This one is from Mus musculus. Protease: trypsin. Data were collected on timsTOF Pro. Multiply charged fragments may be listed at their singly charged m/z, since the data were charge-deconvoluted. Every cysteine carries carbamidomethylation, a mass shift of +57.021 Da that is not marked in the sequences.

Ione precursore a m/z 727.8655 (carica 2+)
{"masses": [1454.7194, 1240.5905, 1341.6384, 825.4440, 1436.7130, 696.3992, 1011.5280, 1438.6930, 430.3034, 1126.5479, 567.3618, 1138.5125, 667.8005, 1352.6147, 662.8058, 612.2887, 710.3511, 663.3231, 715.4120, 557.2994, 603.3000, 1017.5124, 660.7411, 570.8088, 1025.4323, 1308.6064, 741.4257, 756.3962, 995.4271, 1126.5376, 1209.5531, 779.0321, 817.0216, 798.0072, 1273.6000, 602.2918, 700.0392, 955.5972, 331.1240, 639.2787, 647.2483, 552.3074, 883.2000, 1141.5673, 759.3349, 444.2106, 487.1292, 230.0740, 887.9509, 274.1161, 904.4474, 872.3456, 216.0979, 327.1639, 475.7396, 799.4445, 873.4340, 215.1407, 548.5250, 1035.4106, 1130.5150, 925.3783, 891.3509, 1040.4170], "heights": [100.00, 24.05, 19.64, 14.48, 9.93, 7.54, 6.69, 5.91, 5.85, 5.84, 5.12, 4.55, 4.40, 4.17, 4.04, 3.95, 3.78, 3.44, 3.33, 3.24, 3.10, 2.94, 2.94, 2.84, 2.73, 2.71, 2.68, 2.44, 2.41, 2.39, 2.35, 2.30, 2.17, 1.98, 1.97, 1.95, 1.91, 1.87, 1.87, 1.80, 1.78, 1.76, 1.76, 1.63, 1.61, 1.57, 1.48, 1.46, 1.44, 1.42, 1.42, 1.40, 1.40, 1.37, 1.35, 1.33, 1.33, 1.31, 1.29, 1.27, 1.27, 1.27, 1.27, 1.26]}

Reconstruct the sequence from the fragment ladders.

The precursor's neutral mass is 1453.716 Da, given m/z 727.8655 and charge 2+.

Here is the y series, read from the C-terminus and starting from water plus a proton (19.018):
y 430.3034: +411.2856 = a gap (residues unknown)
y 567.3618: +137.0584 = H
y 696.3992: +129.0374 = E
y 825.4440: +129.0448 = E
y 1011.5280: +186.0840 = W
y 1126.5479: +115.0199 = D
y 1240.5905: +114.0426 = N
y 1341.6384: +101.0479 = T
Step from the last y ion to MH+: 113.09 = L/I

b series, read from the N-terminus, starting from a proton (1.007):
b2 215.1407: +214.1334 = a gap, perhaps L/I + T
b4 444.2106: +229.0699 = a gap, perhaps D + N
b6 759.3349: +315.1243 = a gap, perhaps E + W
b8 1025.4323: +266.0974 = a gap, perhaps E + H
b9 1138.5125: +113.0802 = L/I
b10 1209.5531: +71.0406 = A
b11 1308.6064: +99.0533 = V
Taking water and the last b ion from MH+ leaves 128.11 = K

LTNDWEEHLAVK, calculated mass 1453.720 Da, is the peptide that was matched. The mass differences alone cannot distinguish L from I.

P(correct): 99%
Fragment matches:
1454.7194 parent
1240.5905 y10
1341.6384 y11
825.4440 y7
696.3992 y6
1011.5280 y8
430.3034 y4
1126.5479 y9
567.3618 y5
1138.5125 b9
662.8058 y11-17(2+)
612.2887 b5-18
1025.4323 b8
1308.6064 b11
1209.5531 b10
331.1240 TND internal
759.3349 b6
444.2106 b4
215.1407 b2